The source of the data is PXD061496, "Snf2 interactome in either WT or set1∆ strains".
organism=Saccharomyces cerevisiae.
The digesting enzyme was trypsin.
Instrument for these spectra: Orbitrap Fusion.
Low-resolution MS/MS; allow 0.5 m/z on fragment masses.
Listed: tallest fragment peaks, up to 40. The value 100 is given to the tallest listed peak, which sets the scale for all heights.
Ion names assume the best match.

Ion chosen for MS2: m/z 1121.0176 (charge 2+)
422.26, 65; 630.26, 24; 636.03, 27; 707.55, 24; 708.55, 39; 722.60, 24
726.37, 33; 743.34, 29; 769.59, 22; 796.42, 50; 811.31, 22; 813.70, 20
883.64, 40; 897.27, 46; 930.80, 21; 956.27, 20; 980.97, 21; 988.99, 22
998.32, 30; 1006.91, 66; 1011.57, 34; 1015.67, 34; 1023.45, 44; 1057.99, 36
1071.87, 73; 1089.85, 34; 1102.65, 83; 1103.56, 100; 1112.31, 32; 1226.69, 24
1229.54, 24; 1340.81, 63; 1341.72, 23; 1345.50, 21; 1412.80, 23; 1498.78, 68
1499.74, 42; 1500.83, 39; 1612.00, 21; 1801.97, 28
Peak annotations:
422.26	y4+
796.42	y7+ +C[Carbamidomethyl]TI
897.27	y8+ +T
1011.57	y9+ +N
1226.69	y11+ +TN
1340.81	y12+ +N
1498.78	y14+ +SA
1612.00	y15+ +I
630.26	b6+
743.34	b7+ +I
1015.67	b10+ +SAN
726.37	b7-NH3+
1801.97	b17-H2O+
1112.31	parent-H2O++
1341.72	y12+ iso1
1499.74	y14+ iso1
Proposed sequence: ISN[Deamidated]ANEISANTNNTC[Carbamidomethyl]TISTSK [uncertain, 45%]; or ISNAN[Deamidated]EISANTNNTC[Carbamidomethyl]TISTSK [outside chance, 35%]
Source protein: SWI/SNF global transcription activator complex subunit SWP82 (SWP82, P43554); Protein's organism: Saccharomyces cerevisiae; Measured neutral mass: 2240.021 Da